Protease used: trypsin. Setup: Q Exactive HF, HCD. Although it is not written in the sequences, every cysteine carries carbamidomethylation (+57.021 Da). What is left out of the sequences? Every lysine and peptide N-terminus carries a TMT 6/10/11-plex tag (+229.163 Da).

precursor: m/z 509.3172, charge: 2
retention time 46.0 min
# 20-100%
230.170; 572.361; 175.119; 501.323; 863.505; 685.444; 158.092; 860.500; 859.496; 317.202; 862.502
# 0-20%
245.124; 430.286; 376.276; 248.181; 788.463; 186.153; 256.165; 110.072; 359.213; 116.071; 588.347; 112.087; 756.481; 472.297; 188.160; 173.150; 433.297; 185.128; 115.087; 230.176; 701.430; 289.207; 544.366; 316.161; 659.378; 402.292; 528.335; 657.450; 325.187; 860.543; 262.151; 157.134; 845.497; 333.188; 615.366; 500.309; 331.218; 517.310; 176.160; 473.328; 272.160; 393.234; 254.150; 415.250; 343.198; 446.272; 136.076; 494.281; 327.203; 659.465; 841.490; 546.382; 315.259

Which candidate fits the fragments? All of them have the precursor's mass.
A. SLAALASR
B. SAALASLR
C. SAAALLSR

The answer is A.

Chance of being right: 0.99
What each peak is:
m/z 230.170: cleaved tag
m/z 572.361: b4
m/z 175.119: y1
m/z 501.323: b3
m/z 685.444: b5
m/z 158.092: y1-NH3
m/z 317.202: b1
m/z 245.124: y2-NH3
m/z 430.286: b2
m/z 256.165: internal LAA
m/z 588.347: y6
m/z 112.087: imm. R-NH3
m/z 756.481: b6
m/z 185.128: internal LA
m/z 701.430: y7
m/z 289.207: a1
m/z 544.366: a4
m/z 316.161: y3-NH3
m/z 402.292: a2
m/z 657.450: a5
m/z 262.151: y2
m/z 157.134: internal LA-CO
m/z 333.188: y3
m/z 500.309: p-H2O 2+
m/z 517.310: y5
m/z 473.328: a3
m/z 272.160: internal LAS
m/z 254.150: internal LAS-H2O
m/z 343.198: internal ALAS
m/z 446.272: y4
m/z 327.203: internal AALA